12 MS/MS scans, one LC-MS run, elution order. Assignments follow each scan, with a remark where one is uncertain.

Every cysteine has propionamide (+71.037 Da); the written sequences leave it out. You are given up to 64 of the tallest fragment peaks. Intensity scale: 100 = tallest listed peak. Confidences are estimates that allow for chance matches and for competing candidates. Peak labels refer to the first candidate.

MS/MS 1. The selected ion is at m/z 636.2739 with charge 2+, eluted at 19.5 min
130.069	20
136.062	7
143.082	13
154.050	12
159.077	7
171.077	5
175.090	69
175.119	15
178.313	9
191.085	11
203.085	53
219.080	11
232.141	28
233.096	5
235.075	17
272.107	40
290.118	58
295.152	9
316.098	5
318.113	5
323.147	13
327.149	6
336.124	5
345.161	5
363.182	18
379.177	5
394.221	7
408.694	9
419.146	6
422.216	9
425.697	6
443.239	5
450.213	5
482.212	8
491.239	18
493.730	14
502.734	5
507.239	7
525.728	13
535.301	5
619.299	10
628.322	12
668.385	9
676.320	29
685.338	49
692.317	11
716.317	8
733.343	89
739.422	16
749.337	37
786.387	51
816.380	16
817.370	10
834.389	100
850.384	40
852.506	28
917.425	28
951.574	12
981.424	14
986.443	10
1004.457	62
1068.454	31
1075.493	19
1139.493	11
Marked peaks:
- y1, 175.119
- y5, 619.299
- y6, 676.320
- y8, 850.384
- y8²⁺, 425.697
- y9, 981.424
- y10, 1068.454
- y11, 1139.493
- b2, 203.085
- b3, 290.118
- y9-H2O²⁺, 482.212
- y10-H2O²⁺, 525.728
- b3-H2O, 272.107
- a2, 175.090
Candidates, best first:
* MASMSSGDESLR at M+1 - 0.90

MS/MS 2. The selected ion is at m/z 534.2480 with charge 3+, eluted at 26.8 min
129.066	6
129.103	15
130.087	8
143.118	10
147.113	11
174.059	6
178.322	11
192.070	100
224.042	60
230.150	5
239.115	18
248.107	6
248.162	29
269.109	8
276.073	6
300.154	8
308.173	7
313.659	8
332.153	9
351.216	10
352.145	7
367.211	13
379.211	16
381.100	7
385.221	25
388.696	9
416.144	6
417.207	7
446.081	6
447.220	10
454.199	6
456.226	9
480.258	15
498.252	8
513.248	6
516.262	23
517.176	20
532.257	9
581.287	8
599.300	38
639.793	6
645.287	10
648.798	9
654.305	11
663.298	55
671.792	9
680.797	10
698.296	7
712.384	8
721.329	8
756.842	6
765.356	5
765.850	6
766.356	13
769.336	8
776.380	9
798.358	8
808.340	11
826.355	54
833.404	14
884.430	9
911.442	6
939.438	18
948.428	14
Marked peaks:
- y1, 147.113
- y2, 248.162
- y3, 385.221
- y4, 516.262
- y5, 663.298
- y5²⁺, 332.153
- y6, 776.380
- y6²⁺, 388.696
- y7, 833.404
- y7²⁺, 417.207
- y13²⁺, 765.356
- b2, 129.066
- b4, 379.211
- b5, 480.258
- b6, 654.305
- y1-H2O, 129.103
- y1-NH3, 130.087
- y2-H2O, 230.150
- y3-H2O, 367.211
- y4-H2O, 498.252
- y5-CH4SO, 599.300
- y5-H2O, 645.287
- y5-CH4SO²⁺, 300.154
- y6-CH4SO, 712.384
- y11-NH3²⁺, 671.792
- y13-NH3²⁺, 756.842
- b8-NH3, 808.340
- a4, 351.216
- internal GIH, 308.173
- internal M[Oxidation]MH, 416.144
Candidates, best first:
* AGIHTCNGLM[Oxidation]MHTK - 0.65
* AGIHTCNGLMM[Oxidation]HTK - 0.25

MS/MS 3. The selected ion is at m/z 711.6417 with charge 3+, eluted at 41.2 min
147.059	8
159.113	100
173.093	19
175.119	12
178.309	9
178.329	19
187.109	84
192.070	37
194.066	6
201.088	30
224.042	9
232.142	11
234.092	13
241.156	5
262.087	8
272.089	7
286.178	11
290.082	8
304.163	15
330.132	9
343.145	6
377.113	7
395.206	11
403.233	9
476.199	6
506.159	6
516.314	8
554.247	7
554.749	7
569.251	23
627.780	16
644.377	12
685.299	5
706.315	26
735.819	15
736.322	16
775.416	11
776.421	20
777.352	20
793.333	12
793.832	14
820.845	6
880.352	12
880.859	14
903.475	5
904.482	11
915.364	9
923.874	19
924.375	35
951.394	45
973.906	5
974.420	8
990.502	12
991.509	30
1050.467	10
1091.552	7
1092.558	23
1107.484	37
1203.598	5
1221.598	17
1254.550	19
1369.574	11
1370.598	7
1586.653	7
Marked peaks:
- y1, 175.119
- y2, 232.142
- y3, 395.206
- y4, 569.251
- y5, 706.315
- y6, 777.352
- y7, 951.394
- y7²⁺, 476.199
- y8, 1050.467
- y9, 1107.484
- y9²⁺, 554.247
- y10, 1254.550
- y10²⁺, 627.780
- y11, 1369.574
- y11²⁺, 685.299
- y12²⁺, 735.819
- y13²⁺, 793.333
- y14²⁺, 880.352
- y15²⁺, 923.874
- b2, 187.109
- b3, 286.178
- y15-NH3²⁺, 915.364
- a2, 159.113
- internal SC-CO, 234.092
- internal SC, 262.087
- internal CD, 290.082
- internal SCD, 377.113
- internal CDTD, 506.159
- y9²⁺ 13C, 554.749
- y12²⁺ 13C, 736.322
- y13²⁺ 13C, 793.832
- y14²⁺ 13C, 880.859
- y15²⁺ 13C, 924.375
Candidates, best first:
* SVVSCDTDFGVCAHCYGR at M+1 - 0.99

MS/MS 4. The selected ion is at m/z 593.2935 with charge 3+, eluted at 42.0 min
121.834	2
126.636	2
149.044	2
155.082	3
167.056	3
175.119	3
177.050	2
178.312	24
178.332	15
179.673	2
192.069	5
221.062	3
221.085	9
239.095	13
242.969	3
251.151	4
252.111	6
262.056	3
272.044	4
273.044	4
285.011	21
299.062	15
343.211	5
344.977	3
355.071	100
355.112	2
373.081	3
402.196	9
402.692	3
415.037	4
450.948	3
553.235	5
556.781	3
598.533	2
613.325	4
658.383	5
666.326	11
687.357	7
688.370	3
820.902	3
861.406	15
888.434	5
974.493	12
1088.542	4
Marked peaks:
- y1, 175.119
- y3, 343.211
- y6, 687.357
- y7, 861.406
- y8, 974.493
- b2, 252.111
- b5, 553.235
- b6, 666.326
- b7²⁺, 402.196
Candidates, best first:
* HNVSDLHLCSAWPAR at M+1 - 0.99

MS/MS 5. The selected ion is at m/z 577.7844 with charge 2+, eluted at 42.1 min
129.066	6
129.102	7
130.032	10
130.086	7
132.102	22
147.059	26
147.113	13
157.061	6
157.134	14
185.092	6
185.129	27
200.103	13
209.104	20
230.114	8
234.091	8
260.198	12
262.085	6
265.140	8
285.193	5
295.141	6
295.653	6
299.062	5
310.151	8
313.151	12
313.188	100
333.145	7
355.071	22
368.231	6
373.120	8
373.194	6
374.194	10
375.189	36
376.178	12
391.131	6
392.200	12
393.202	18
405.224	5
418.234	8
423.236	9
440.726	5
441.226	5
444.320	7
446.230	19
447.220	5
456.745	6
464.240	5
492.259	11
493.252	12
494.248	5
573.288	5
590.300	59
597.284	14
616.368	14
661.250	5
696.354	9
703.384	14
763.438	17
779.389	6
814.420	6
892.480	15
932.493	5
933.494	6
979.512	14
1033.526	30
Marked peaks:
- y1, 147.113
- y2, 260.198
- y4, 444.320
- y6, 616.368
- y7, 763.438
- y8, 892.480
- y9, 979.512
- b2, 262.085
- b3, 391.131
- y1-H2O, 129.102
- y1-NH3, 130.086
- b3-H2O, 373.120
- a1, 147.059
- a2, 234.091
Candidates, best first:
* CSEFGDAIIK at M+1 - 0.99

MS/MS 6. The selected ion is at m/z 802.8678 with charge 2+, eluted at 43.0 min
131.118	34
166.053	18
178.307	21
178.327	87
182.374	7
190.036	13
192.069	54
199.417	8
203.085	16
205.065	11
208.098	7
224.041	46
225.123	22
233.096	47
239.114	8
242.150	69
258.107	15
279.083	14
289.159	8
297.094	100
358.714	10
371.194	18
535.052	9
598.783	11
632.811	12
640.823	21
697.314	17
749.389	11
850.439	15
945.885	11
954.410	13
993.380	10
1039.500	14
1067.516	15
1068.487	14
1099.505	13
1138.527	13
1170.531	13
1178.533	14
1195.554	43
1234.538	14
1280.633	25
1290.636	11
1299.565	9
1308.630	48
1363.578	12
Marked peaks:
- y1, 166.053
- y2, 297.094
- y8, 993.380
- y11, 1234.538
- y12, 1363.578
- b2, 242.150
- b3, 371.194
- b7, 749.389
- b8, 850.439
- b10, 1138.527
- b11, 1195.554
- b12, 1308.630
- y2-CH4SO, 233.096
- y2-H2O, 279.083
- y10-CH4SO, 1099.505
- y11-CH4SO, 1170.531
- b2-NH3, 225.123
- b11-NH3, 1178.533
- b12-H2O, 1290.636
- a12, 1280.633
- internal HT, 239.114
- internal QE, 258.107
Candidates, best first:
* LQEAGIHTCNGLMM[Oxidation] - 0.80
* LQEAGIHTCNGLM[Oxidation]M - 0.15

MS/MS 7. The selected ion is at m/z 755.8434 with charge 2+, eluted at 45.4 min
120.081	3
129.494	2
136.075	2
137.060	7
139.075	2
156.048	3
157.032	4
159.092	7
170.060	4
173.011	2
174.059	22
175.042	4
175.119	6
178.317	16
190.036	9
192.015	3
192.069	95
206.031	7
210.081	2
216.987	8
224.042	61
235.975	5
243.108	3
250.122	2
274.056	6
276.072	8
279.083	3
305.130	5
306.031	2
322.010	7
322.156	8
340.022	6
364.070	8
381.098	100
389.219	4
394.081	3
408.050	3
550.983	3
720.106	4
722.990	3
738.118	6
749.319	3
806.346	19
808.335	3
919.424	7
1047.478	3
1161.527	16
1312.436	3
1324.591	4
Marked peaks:
- y1, 175.119
- y3, 389.219
- y6, 749.319
- y7, 806.346
- y8, 919.424
- y9, 1047.478
- y10, 1161.527
- y11, 1324.591
- a2, 322.156
- imm Y, 136.075
- imm W, 159.092
Candidates, best first:
* WYNQLGMNDVDR - 0.99
Error: +3.4 ppm

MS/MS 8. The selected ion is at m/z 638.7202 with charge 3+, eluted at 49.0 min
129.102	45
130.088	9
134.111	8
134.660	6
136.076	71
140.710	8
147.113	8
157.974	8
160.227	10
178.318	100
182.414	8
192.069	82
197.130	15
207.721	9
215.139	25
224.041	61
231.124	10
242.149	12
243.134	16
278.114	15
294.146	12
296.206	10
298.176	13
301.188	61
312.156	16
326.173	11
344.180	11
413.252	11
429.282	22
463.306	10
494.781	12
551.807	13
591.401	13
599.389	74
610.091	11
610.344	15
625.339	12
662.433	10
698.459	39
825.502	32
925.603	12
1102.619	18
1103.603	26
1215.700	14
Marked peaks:
- y1, 147.113
- y3, 301.188
- y4, 429.282
- y6, 599.389
- y7, 698.459
- b5, 591.401
- b5²⁺, 296.206
- b6, 662.433
- b7, 825.502
- b7²⁺, 413.252
- b8²⁺, 494.781
- b9, 1102.619
- b9²⁺, 551.807
- b10, 1215.700
- y1-H2O, 129.102
- y1-NH3, 130.088
- internal YN, 278.114
- internal HLLV, 463.306
- imm Y, 136.076
Candidates, best first:
* KHLLVAYYNLVGIKPGK at M+1 - 0.99

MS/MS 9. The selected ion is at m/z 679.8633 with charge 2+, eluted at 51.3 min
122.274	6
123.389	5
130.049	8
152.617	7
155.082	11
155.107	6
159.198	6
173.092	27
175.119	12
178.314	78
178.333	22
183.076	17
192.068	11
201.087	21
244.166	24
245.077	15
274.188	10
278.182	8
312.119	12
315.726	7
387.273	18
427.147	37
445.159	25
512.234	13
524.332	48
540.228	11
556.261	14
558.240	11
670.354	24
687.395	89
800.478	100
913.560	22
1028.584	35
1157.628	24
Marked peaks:
- y1, 175.119
- y2, 274.188
- y3, 387.273
- y4, 524.332
- y5, 687.395
- y6, 800.478
- y7, 913.560
- y8, 1028.584
- y9, 1157.628
- b2, 201.087
- b4, 445.159
- b5, 558.240
- b2-H2O, 183.076
- b3-H2O, 312.119
- b4-H2O, 427.147
- b5-H2O, 540.228
- a2, 173.092
- precursor-H2O²⁺, 670.354
- internal ED, 245.077
Candidates, best first:
* EAEDILYHIVR at M+1 - 0.99

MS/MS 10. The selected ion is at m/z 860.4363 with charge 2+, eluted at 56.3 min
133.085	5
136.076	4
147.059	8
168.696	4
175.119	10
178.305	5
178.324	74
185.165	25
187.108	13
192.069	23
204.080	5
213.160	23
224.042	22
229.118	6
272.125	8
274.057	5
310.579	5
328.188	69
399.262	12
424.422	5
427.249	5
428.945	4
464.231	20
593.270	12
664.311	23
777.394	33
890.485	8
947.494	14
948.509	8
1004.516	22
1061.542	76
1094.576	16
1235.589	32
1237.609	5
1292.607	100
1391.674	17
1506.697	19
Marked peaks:
- y1, 175.119
- y4, 464.231
- y5, 593.270
- y6, 664.311
- y7, 777.394
- y8, 890.485
- y9, 947.494
- y10, 1004.516
- y11, 1061.542
- y12, 1235.589
- y13, 1292.607
- y14, 1391.674
- y15, 1506.697
- b2, 213.160
- b3, 328.188
- b4, 427.249
- b13-H2O, 1237.609
- a2, 185.165
- a4, 399.262
- internal LD, 229.118
- internal DVG, 272.125
Candidates, best first:
* VLDVGCGGGILAESMAR at M+1 - 0.99

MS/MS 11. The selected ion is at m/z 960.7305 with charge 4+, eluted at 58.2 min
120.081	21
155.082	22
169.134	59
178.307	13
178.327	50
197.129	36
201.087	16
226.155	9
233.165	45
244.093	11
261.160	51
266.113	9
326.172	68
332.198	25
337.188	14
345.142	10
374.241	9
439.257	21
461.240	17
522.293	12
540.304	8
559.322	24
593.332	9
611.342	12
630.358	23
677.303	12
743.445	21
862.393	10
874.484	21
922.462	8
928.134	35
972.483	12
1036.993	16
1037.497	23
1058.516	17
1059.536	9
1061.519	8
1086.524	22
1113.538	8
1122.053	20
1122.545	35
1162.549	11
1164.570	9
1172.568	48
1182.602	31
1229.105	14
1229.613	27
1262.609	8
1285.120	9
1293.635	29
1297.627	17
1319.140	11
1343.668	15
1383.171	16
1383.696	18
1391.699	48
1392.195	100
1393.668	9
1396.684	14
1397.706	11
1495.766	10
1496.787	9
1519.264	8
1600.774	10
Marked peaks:
- y3, 374.241
- y5, 559.322
- y6, 630.358
- y7, 743.445
- y8, 874.484
- y11, 1182.602
- y12, 1297.627
- y13, 1396.684
- y14, 1495.766
- y18²⁺, 972.483
- y19²⁺, 1036.993
- y20²⁺, 1086.524
- y21²⁺, 1122.053
- y22²⁺, 1172.568
- y23²⁺, 1229.105
- y24²⁺, 1293.635
- y26²⁺, 1391.699
- y26³⁺, 928.134
- b2, 261.160
- b3, 332.198
- b4, 461.240
- b6, 677.303
- b8, 862.393
- b10, 1058.516
- b13, 1383.696
- b14, 1496.787
- b32³⁺, 1113.538
- y24-NH3²⁺, 1285.120
- y26-NH3²⁺, 1383.171
- b22-NH3²⁺, 1164.570
- a2, 233.165
- internal GP, 155.082
- internal PV-CO, 169.134
- internal PV, 197.129
- internal AE, 201.087
- internal DQ, 244.093
- internal PVE, 326.172
- internal TDQ, 345.142
- internal PVEI, 439.257
- internal PVPVE, 522.293
- internal PVEIT, 540.304
- internal PVEITA, 611.342
- imm F, 120.081
- y19²⁺ 13C, 1037.497
- y21²⁺ 13C, 1122.545
- y23²⁺ 13C, 1229.613
- y26²⁺ 13C, 1392.195
Candidates, best first:
* FLAETDQGPVPVEITAVED[Dehydrated]DHVVVDGNHMLAGQNLK - 0.45
* FLAETDQGPVPVEITAVEDD[Dehydrated]HVVVDGNHMLAGQNLK - 0.45

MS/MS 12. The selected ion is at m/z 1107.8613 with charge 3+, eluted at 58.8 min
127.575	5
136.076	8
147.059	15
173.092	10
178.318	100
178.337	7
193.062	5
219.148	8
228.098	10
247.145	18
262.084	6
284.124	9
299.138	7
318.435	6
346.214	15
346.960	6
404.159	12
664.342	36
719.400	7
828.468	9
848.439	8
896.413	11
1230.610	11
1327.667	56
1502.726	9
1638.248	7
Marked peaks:
- y7, 719.400
- y8, 848.439
- y12, 1230.610
- y13, 1327.667
- y13²⁺, 664.342
- b2, 247.145
- b3, 346.214
- b8, 828.468
- a2, 219.148
- internal AT, 173.092
- internal PN[Deamidated]A, 284.124
- imm Y, 136.076
Candidates, best first:
* VFVINPGTPN[Deamidated]AECGVSYCPPDAVEATDTALK - 0.50
* VFVIN[Deamidated]PGTPNAECGVSYCPPDAVEATDTALK - 0.10

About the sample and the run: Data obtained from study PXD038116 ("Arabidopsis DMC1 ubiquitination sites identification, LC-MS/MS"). Sample conditions: organism: Arabidopsis thaliana; material: recombinant DMC1 protein purified from Escherichia coli; treatment: in vitro ubiquitination assay. The peptides result from digestion with trypsin. The peptides were measured on Orbitrap Fusion Lumos.